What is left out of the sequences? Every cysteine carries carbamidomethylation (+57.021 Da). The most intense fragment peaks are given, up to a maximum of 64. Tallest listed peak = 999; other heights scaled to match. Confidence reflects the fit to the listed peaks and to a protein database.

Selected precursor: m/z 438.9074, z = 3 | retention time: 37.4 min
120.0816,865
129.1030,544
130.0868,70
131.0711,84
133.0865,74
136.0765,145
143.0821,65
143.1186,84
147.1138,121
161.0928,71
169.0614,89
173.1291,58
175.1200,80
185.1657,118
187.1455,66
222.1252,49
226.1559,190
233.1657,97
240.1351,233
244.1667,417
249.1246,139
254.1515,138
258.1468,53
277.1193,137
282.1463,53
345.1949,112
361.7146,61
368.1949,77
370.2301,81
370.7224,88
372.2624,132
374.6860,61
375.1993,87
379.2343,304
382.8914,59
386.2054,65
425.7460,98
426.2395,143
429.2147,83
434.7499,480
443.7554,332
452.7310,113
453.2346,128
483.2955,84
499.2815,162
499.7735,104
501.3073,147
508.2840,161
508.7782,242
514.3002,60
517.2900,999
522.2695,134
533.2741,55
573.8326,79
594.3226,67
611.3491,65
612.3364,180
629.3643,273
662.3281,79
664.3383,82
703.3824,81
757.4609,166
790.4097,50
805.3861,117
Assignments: y1 at 147.1138 | y2 at 244.1667 | y3 at 372.2624 | y4 at 501.3073 | y5 at 629.3643 | y6 at 757.4609 | y6 2+ at 379.2343 | y7 2+ at 443.7554 | y8 2+ at 517.2900 | y8 3+ at 345.1949 | y9 2+ at 573.8326 | y9 3+ at 382.8914 | b2 at 169.0614 | b3 at 282.1463 | b4 at 429.2147 | y1-H2O at 129.1030 | y1-NH3 at 130.0868 | y2-H2O at 226.1559 | y4-H2O at 483.2955 | y5-H2O at 611.3491 | y5-NH3 at 612.3364 | y6-H2O 2+ at 370.2301 | y6-NH3 2+ at 370.7224 | y7-H2O 2+ at 434.7499 | y8-H2O 2+ at 508.2840 | y8-NH3 2+ at 508.7782 | a3 at 254.1515 | int EK-H2O at 240.1351 | int FE-CO at 249.1246 | int EK at 258.1468 | int FE at 277.1193 | int EKQ-H2O at 368.1949 | int EKQ at 386.2054 | int KQEK at 514.3002 | int FEKQ at 533.2741 | immonium F at 120.0816
Peptide call: (pyro)-QGLFEKQEKPK
Certainty: firm, 99%
Modifications: cyclisation to pyroglutamate on the N-terminus; Molecular formula: C60H95N15O18; Theoretical neutral mass: 1313.6980 Da; Bonds covered: 9 of 10; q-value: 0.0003; From protein: Echinoderm microtubule-associated protein-like 1 (Eml1, Q05BC3); Location: 408-418; Stretches of unproven order: Q1-G2

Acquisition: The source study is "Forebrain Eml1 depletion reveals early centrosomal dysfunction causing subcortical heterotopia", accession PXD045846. The biological source of the sample is Mus musculus. Experimental condition: strain: Neuro2A; material: cells; genotype: BioID-EML1 wild type; treatment: biotin; dose: 0.05 mM; extract: streptavidin pull-down of biotinylated proteins. Enzyme: trypsin. Note that the data were acquired on Q Exactive with HCD fragmentation.